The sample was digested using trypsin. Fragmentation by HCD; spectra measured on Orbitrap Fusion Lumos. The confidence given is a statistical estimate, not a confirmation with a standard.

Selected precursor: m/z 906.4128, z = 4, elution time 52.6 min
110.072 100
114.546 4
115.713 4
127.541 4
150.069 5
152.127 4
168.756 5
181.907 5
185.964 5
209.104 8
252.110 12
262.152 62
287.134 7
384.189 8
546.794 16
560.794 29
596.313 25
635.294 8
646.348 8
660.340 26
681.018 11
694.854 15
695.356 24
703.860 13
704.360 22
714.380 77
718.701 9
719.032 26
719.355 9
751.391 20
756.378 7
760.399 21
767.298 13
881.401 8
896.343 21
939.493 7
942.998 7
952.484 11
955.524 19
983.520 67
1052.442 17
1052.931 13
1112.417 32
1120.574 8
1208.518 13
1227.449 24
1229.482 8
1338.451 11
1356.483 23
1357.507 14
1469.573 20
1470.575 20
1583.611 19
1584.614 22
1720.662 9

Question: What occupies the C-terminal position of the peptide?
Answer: Arginine, R.

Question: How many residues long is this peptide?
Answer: Residues: 32.

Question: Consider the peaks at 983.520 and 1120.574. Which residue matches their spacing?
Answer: Here the gap is 137.054, a match for histidine (H) with its residue mass of 137.059.

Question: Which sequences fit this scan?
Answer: {"LTLRDDPTAHAQSLPASQHNLEDTDETC[+57.0215]EDSR": "99%"}

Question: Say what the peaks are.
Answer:
ion	m/z
y2	262.152
y6	767.298
y7	896.343
y9	1112.417
y10	1227.449
y11	1356.483
y12	1469.573
y13	1583.611
y14	1720.662
y18 2+	1052.442
b6	714.380
b9	983.520
b10	1120.574
b10 2+	560.794
b11 2+	596.313
b12 2+	660.340
b13 2+	703.860
b14 2+	760.399
b20 3+	718.701
b21 3+	756.378
b13-H2O 2+	694.854
b14-H2O 2+	751.391
b18-H2O 2+	942.998
a9	955.524
internal-AH	209.104
internal-HN	252.110
internal-AQS	287.134
internal-PASQ	384.189
internal-PASQHN	635.294
imm H	110.072
b13-H2O 2+ iso1	695.356
b13 2+ iso1	704.360
y12 iso1	1470.575
y13 iso1	1584.614